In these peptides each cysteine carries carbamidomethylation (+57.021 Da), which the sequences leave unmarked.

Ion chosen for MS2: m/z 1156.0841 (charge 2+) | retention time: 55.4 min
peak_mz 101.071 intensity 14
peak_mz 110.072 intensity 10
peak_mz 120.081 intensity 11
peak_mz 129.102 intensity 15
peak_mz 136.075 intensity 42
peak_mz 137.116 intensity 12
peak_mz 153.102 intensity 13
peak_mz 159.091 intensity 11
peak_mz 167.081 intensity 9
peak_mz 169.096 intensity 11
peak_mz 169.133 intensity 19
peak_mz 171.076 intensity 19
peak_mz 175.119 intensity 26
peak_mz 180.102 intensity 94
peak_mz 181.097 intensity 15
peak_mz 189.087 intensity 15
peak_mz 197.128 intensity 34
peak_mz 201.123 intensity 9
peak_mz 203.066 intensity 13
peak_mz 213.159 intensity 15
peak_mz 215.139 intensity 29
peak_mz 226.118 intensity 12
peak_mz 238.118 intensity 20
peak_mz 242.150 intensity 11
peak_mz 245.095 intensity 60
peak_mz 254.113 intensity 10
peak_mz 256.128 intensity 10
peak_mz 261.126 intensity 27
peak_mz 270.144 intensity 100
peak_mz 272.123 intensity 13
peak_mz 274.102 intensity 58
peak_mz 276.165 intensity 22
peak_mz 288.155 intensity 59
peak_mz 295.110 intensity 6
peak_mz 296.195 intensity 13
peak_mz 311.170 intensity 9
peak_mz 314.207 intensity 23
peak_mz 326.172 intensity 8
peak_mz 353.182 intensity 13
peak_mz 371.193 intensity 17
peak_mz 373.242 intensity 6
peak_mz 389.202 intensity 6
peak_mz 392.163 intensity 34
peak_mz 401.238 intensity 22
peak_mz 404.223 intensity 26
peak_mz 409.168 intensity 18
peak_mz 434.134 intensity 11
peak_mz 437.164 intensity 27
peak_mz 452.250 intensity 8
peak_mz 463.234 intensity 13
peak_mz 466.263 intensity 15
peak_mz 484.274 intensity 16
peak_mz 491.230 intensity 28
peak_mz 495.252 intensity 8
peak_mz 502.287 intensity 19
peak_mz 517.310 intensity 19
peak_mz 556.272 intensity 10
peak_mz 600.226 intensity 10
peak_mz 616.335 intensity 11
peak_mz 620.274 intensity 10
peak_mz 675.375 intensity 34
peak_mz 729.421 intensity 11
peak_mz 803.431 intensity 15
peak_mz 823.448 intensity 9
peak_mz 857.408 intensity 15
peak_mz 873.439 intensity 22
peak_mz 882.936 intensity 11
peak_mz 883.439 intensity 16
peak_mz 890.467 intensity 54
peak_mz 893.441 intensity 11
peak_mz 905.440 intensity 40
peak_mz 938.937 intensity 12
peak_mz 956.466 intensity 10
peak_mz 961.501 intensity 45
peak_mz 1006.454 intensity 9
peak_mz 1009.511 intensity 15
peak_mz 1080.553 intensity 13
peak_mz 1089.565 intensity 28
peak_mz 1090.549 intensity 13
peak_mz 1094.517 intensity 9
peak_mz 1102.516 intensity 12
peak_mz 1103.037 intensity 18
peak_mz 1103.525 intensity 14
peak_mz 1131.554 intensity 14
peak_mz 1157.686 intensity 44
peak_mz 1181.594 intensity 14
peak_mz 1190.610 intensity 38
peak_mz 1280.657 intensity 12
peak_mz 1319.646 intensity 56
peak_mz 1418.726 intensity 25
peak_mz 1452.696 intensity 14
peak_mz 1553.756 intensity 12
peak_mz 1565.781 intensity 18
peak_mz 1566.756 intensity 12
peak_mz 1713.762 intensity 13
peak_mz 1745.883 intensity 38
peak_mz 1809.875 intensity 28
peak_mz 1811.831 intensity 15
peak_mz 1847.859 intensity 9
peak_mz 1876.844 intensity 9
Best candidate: STVLTPM[Oxidation]FVETQASQGTLQTR, high, 99%
Mods: oxidation on M7 | Formula: C98H163N27O35S | Theoretical neutral mass: 2310.1526 Da | Cleavages seen: 17 of 20 | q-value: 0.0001 | Protein: DNA-dependent protein kinase catalytic subunit (PRKDC, P78527) | Location: 2599-2619 | Observed mass: 2310.154 Da | Residues the ladder does not order: S1-T2, P6-M7, G16-T17
Marked peaks: {"101.07": "imm Q", "120.08": "imm F", "171.08": "b2-H2O", "175.12": "y1", "189.09": "b2", "270.14": "b3-H2O", "276.17": "y2", "288.16": "b3", "296.20": "internal TVL-H2O", "314.21": "internal TVL", "373.24": "a4", "392.16": "internal PM[Oxidation]F", "401.24": "b4", "404.22": "y3", "484.27": "b5-H2O", "491.23": "internal PM[Oxidation]FV", "502.29": "b5", "517.31": "y4", "620.27": "internal PM[Oxidation]FVE", "675.38": "y6", "803.43": "y7", "873.44": "y8-NH3", "890.47": "y8", "893.44": "b8", "905.44": "y16^2", "961.50": "y9", "1089.57": "y10", "1190.61": "y11", "1319.65": "y12", "1418.73": "y13", "1565.78": "y14", "1745.88": "y16-CH4SO", "1809.88": "y16"}

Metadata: The sample was obtained from Homo sapiens. The sample: strain: HEK293T; material: nuclear extract pull-down; extract: mononucleosome pull-down, in-gel digest; bait: H2AK119ub1 mononucleosome and unmodified H2A mononucleosome mixed. The protein sample was treated with trypsin for digestion. These are HCD spectra acquired on Q Exactive.